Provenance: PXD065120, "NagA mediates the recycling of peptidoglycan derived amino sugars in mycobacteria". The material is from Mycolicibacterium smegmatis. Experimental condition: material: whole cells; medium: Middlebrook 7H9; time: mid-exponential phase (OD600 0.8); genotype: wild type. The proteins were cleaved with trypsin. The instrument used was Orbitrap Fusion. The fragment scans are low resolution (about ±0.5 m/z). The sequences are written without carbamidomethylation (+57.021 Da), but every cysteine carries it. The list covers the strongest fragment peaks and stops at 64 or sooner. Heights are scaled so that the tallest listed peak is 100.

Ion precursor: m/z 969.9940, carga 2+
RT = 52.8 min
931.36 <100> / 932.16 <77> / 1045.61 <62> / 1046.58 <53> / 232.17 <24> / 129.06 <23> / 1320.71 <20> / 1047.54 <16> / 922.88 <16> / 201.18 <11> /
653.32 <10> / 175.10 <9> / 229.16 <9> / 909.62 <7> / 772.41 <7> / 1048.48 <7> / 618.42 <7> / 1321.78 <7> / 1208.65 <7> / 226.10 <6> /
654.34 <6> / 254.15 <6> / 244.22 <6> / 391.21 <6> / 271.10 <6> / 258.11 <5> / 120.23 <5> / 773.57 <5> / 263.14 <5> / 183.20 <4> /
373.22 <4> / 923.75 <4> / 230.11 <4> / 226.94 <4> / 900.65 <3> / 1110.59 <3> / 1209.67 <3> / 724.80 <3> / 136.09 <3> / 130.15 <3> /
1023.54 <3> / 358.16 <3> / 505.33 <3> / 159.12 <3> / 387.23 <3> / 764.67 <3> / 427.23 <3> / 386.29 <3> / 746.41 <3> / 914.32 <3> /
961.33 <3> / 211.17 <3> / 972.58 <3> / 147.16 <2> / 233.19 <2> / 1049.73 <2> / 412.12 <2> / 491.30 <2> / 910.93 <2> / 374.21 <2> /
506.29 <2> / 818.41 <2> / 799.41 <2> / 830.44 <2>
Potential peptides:
1) EVFDKPLSNYQLTQEK, strong
Mods: none
Formula: C87H135N21O29
Explained intensity: 19%
Bonds covered: 10 of 15
Protein match: Acyl CoA dehydrogenase (MSMEI_6506, I7GBF0)
Protein positions: 281-296
Fragment assignments:
- F immonium, 120.23
- y_1-H2O, 129.06
- Y immonium, 136.09
- y_1, 147.16
- a_2, 201.18
- b_2-H2O, 211.17
- b_2, 229.16
- y_2-H2O, 258.11
- b_3-H2O, 358.16
- y_3-H2O, 386.29
- y_3-NH3, 387.23
- b_4, 491.30
- y_4, 505.33
- y_5, 618.42
- y_6, 746.41
- y_7, 909.62
- y_8, 1023.54
- y_9, 1110.59
- y_11, 1320.71